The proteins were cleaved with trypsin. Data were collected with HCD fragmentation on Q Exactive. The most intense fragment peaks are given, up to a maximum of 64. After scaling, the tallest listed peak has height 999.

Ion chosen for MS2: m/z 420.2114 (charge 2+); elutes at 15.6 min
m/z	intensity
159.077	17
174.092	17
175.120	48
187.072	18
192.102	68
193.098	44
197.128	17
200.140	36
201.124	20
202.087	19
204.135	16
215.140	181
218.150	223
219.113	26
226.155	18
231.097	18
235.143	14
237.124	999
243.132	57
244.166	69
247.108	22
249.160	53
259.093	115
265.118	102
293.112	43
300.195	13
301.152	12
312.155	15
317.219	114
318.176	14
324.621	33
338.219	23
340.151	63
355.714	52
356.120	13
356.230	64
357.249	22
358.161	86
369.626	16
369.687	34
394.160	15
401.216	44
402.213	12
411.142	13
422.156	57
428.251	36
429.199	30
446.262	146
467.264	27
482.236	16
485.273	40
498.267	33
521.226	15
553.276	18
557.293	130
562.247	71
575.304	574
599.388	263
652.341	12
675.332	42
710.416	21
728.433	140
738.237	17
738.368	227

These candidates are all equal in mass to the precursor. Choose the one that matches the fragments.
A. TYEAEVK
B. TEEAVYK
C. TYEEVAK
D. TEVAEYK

Choose C, TYEEVAK. Looking at matched b and y ions, we get 6 for A, 3 for B, 8 for C and 3 for D.

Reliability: secure, 99%
Labelled peaks:
| m/z | ion |
|---|---|
| 200.14 | y2-H2O+ |
| 201.12 | y2-NH3+ |
| 218.15 | y2+ |
| 231.10 | internal EE-CO |
| 237.12 | a2+ |
| 247.11 | b2-H2O+ |
| 259.09 | internal EE |
| 265.12 | b2+ |
| 293.11 | internal YE |
| 300.20 | y3-NH3+ |
| 317.22 | y3+ |
| 340.15 | internal EEV-H2O |
| 358.16 | internal EEV |
| 369.69 | y6++ |
| 394.16 | b3+ |
| 422.16 | internal YEE |
| 428.25 | y4-H2O+ |
| 429.20 | internal EEVA |
| 446.26 | y4+ |
| 557.29 | y5-H2O+ |
| 575.30 | y5+ |
| 738.37 | y6+ |
Likely also present: YLDENGK [z=2] - y2+ 204.14, y3+ 318.18, b4+ 521.23, y5+ 562.25, y6+ 675.33